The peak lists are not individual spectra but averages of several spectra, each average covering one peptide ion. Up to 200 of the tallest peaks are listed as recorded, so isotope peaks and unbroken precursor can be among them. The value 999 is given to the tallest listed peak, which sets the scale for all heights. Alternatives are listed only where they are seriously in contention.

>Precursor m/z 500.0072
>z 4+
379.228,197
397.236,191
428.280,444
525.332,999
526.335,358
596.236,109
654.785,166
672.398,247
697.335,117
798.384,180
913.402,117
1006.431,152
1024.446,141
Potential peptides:
- FQDPYHWLTHFPPLAK 0.60
Fragment matches:
mz,ion
428.28,y4
525.33,y5
672.40,y6
654.79,b10-NH3^2
379.23,int(PPLA)
697.34,int(PYHWL)
798.38,int(PYHWLT)
526.34,y5+i

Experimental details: The sample was taken from Zea mays. How were the ions fragmented? By CID.